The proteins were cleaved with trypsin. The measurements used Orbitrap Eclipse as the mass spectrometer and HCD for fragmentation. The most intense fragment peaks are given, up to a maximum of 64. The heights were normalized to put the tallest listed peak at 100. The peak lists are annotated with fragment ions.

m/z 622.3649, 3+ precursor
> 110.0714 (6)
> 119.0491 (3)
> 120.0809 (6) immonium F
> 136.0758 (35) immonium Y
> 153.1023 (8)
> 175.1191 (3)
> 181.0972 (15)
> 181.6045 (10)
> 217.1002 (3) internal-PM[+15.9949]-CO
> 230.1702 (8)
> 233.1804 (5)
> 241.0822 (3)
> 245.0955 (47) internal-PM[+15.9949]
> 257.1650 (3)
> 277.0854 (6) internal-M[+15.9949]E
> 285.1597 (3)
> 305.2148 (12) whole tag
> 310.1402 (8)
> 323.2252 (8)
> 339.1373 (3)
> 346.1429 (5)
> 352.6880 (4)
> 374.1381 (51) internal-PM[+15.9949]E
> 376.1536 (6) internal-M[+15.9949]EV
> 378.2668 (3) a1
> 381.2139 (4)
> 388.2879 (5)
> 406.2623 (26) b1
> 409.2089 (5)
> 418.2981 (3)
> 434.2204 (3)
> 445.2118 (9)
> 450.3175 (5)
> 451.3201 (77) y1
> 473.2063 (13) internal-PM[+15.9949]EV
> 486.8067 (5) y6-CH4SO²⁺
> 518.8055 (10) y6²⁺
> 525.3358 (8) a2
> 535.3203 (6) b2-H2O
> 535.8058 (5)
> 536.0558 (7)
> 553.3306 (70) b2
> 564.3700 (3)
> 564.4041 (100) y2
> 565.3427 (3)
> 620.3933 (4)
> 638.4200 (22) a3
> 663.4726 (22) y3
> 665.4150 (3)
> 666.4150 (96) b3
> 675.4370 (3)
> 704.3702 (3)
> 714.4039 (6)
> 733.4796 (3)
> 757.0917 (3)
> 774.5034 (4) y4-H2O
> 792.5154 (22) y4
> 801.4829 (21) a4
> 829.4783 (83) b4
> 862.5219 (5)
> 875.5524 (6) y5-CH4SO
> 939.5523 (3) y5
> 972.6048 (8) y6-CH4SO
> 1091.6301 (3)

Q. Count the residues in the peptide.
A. The peptide has 10 residues.

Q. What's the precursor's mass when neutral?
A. 1864.073 Da [(m/z − 1.00728) × 3].

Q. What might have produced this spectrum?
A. [+304.2071]-TFIYPM[+15.9949]EVLK[+304.2071]
Assignment confidence: firm, 98%
Other possibilities: none close

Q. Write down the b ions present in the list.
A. b1, b2, b3 and b4.

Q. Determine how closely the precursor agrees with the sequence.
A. +3.4 ppm, based on a calculated m/z of 622.3628.

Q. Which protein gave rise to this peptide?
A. Mitochondrial adenyl nucleotide antiporter SLC25A24 (Slc25a24, Q8BMD8), residues 302 to 311.